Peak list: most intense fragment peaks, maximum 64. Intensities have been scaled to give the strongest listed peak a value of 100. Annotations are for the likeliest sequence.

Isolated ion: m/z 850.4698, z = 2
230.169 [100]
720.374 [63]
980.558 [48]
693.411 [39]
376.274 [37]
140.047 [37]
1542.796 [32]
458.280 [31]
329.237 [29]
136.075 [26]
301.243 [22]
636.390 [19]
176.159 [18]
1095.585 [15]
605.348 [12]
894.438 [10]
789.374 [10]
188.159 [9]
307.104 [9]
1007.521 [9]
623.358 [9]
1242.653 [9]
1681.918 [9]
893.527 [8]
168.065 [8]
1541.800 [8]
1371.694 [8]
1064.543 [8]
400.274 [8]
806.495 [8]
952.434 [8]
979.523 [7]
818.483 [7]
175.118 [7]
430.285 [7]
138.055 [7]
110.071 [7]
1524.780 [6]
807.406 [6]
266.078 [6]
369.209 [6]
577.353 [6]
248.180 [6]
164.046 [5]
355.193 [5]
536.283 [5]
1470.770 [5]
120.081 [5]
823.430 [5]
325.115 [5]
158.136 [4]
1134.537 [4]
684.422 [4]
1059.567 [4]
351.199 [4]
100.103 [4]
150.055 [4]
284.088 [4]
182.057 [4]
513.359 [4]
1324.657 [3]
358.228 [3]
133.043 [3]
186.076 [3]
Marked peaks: imm F = 120.081; imm Y = 136.075; cleaved tag = 230.169; a1 = 301.243; b1 = 329.237; y1 = 376.274; a2 = 430.285; b2 = 458.280; a3 = 577.353; b3 = 605.348; y3 = 636.390; y4 = 693.411; b4 = 720.374; y5 = 806.495; b5 = 807.406; y6 = 893.527; b6 = 894.438; a7 = 979.523; y7 = 980.558; b7 = 1007.521; b8 = 1064.543; y8 = 1095.585; y9 = 1242.653; b10 = 1324.657; y10 = 1371.694
Rank 1: (+229.16)-VEFN(+0.98)SSIGPYK(+229.16), 99%
PTMs: a TMT 6/10/11-plex tag on the N-terminus, deamidation on N4 and a TMT 6/10/11-plex tag on K11; Elemental formula: C73[13C]8H124N14[15N]2O23; Explained intensity: 65%; Cleavages seen: 9 of 10; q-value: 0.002; Measured neutral mass: 1698.925 Da; Residues whose order the peaks leave open: P9-Y10

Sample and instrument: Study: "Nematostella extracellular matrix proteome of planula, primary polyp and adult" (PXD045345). Sample species: Nematostella vectensis. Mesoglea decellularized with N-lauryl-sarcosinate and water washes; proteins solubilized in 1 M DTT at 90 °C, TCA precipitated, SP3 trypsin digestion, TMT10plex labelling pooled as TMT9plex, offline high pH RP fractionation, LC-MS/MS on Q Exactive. Sample conditions: material: decellularized mesoglea (extracellular matrix). Proteins were subjected to digestion with trypsin. Instrument: Q Exactive.